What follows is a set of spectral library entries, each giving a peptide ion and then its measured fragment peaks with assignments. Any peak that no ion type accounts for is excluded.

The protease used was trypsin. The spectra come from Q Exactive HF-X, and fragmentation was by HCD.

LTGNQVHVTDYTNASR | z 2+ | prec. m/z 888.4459
m/z: 175.122 | I: 28 "y1+"
m/z: 215.142 | I: 7 "b2+"
m/z: 300.133 | I: 8 "internal GNQ"
m/z: 386.209 | I: 8 "b4+"
m/z: 401.185 | I: 8 "internal TGNQ"
m/z: 497.244 | I: 9 "b5-NH3+"
m/z: 514.270 | I: 17 "b5+"
m/z: 548.286 | I: 10 "y5+"
m/z: 582.284 | I: 13 "y10++"
m/z: 595.331 | I: 7 "b6-H2O+"
m/z: 596.316 | I: 13 "b6-NH3+"
m/z: 613.340 | I: 14 "b6+"
m/z: 711.352 | I: 40 "y6+"
m/z: 722.407 | I: 10 "a7+"
m/z: 750.400 | I: 31 "b7+"
m/z: 781.381 | I: 24 "y14++"
m/z: 821.477 | I: 7 "a8+"
m/z: 826.381 | I: 15 "y7+"
m/z: 831.909 | I: 15 "y15++"
m/z: 849.469 | I: 29 "b8+"
m/z: 879.445 | I: 26 "prec-H2O++"
m/z: 879.939 | I: 71 "prec-NH3++"
m/z: 927.429 | I: 72 "y8+"
m/z: 1026.499 | I: 46 "y9+"
m/z: 1065.549 | I: 14 "b10+"
m/z: 1163.560 | I: 100 "y10+"
m/z: 1262.629 | I: 22 "y11+"
How sure: strong

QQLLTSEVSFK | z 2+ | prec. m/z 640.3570
m/z: 120.083 | I: 53 "imm F"
m/z: 129.104 | I: 44 "y1-H2O+"
m/z: 130.088 | I: 13 "y1-NH3+"
m/z: 147.115 | I: 33 "y1+"
m/z: 239.117 | I: 19 "b2-H2O+"
m/z: 240.101 | I: 39 "b2-NH3+"
m/z: 257.128 | I: 18 "b2+"
m/z: 294.185 | I: 17 "y2+"
m/z: 353.186 | I: 51 "b3-NH3+"
m/z: 381.219 | I: 24 "y3+"
m/z: 480.287 | I: 13 "y4+"
m/z: 567.317 | I: 13 "b5-NH3+"
m/z: 631.350 | I: 100 "prec-H2O++"
m/z: 696.365 | I: 29 "y6+"
m/z: 797.409 | I: 64 "y7+"
m/z: 910.499 | I: 33 "y8+"
m/z: 1023.587 | I: 26 "y9+"
How sure: very strong

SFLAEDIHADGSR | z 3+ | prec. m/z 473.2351
m/z: 102.057 | I: 5 "imm E"
m/z: 110.073 | I: 16 "imm H"
m/z: 120.083 | I: 26 "imm F"
m/z: 157.136 | I: 15 "internal LA-CO"
m/z: 175.122 | I: 12 "y1+"
m/z: 185.131 | I: 12 "internal LA"
m/z: 201.126 | I: 27 "internal DI-CO"
m/z: 207.116 | I: 100 "a2+"
m/z: 229.121 | I: 8 "internal DI"
m/z: 235.111 | I: 23 "b2+"
m/z: 245.080 | I: 3 "internal ED"
m/z: 251.154 | I: 3 "internal IH"
m/z: 316.118 | I: 13 "internal AED"
m/z: 319.177 | I: 20 "y3+"
m/z: 321.656 | I: 22 "y6++"
m/z: 348.198 | I: 3 "b3+"
m/z: 378.199 | I: 9 "y7++"
m/z: 429.204 | I: 8 "internal LAED"
m/z: 434.206 | I: 8 "y4+"
m/z: 435.713 | I: 8 "y8++"
m/z: 491.229 | I: 6 "y9-H2O++"
m/z: 500.235 | I: 9 "y9++"
m/z: 505.243 | I: 26 "y5+"
m/z: 535.754 | I: 25 "y10++"
m/z: 592.296 | I: 10 "y11++"
m/z: 642.304 | I: 29 "y6+"
m/z: 755.384 | I: 7 "y7+"
m/z: 870.418 | I: 7 "y8+"
m/z: 999.460 | I: 5 "y9+"
How sure: very strong

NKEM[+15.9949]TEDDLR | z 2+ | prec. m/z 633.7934
m/z: 175.122 | I: 19 "y1+"
m/z: 226.122 | I: 26 "b2-NH3+"
m/z: 243.149 | I: 23 "b2+"
m/z: 288.207 | I: 100 "y2+"
m/z: 372.193 | I: 16 "b3+"
m/z: 403.238 | I: 9 "y3+"
m/z: 576.773 | I: 20 "y9++"
m/z: 601.796 | I: 22 "prec-CH4SO++"
m/z: 625.281 | I: 19 "prec-NH3++"
m/z: 748.355 | I: 16 "y6+"
m/z: 895.398 | I: 15 "y7+"
m/z: 960.440 | I: 34 "y8-CH4SO+"
m/z: 979.373 | I: 16 "b8+"
m/z: 1024.447 | I: 34 "y8+"
How sure: very strong